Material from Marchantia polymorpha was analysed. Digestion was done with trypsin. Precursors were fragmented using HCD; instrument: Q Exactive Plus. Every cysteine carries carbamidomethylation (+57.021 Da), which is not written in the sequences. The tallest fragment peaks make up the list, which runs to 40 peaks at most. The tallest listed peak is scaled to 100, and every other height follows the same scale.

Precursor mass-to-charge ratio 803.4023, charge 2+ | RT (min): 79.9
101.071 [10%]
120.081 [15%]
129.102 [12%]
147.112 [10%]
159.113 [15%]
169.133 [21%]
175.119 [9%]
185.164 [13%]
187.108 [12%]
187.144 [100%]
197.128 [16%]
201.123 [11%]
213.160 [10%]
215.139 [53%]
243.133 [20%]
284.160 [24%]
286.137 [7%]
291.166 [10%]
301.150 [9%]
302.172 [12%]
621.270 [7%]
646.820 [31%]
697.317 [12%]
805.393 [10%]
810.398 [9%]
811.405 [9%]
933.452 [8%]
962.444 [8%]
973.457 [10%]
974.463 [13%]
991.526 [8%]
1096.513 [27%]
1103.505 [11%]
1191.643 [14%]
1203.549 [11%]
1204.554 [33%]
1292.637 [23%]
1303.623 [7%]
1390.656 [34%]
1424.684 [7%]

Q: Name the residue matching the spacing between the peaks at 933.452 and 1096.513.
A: Subtraction gives 163.061, which matches the residue mass of tyrosine (Y) (163.063).

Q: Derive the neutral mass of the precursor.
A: The calculation (m/z − 1.00728) × 2 returns 1604.790 Da.

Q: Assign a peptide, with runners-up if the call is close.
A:
1) ELAPVYQAIEESEK (confidence 99%)

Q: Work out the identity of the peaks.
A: 101.07 is imm Q, 129.10 is y_1-H2O, 147.11 is y_1, 215.14 is a_2, 243.13 is b_2, 621.27 is y_5, 646.82 is y_11²⁺, 805.39 is y_7, 933.45 is y_8, 1096.51 is y_9, 1292.64 is y_11

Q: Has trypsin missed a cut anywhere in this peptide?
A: No missed cleavages.

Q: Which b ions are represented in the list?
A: b2.